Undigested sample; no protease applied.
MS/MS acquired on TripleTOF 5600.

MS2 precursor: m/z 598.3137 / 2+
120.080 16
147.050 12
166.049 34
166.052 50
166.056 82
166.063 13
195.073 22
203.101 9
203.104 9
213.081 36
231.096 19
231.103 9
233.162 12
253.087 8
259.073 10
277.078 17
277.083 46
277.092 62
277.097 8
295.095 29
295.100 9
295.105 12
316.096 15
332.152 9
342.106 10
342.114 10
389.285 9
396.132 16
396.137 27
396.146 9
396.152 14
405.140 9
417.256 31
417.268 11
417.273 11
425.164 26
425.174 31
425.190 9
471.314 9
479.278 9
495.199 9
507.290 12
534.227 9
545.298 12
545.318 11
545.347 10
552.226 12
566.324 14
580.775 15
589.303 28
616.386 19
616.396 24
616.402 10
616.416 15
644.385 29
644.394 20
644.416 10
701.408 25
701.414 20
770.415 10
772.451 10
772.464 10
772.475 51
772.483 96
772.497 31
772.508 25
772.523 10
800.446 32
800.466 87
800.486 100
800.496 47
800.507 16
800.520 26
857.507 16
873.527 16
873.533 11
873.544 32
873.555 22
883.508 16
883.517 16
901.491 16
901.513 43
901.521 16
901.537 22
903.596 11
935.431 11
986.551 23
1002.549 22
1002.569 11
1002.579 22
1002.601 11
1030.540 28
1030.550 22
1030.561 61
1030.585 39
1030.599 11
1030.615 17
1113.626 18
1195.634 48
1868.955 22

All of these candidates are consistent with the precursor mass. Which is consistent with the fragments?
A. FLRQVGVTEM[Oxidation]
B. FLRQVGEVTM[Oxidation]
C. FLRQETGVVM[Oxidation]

Option A: FLRQVGVTEM[Oxidation].

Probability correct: 99%
Peak identities:
166.052 → y1+ +M[Oxidation]
295.095 → y2+ +E
396.146 → y3+ +T
552.226 → y5+ +GV
417.256 → b3+ +FLR
545.318 → b4+ +Q
644.385 → b5+ +V
701.408 → b6+ +G
800.486 → b7+ +V
901.521 → b8+ +T
1030.561 → b9+ +E
231.096 → y2-CH4SO+
277.083 → y2-H2O+
534.227 → y5-H2O+
1030.540 → y9-H2O+
883.517 → b8-H2O+
233.162 → a2+
616.386 → a5+
772.483 → a7+
873.527 → a8+
1002.569 → a9+
589.303 → prec-H2O++
120.080 → imm. F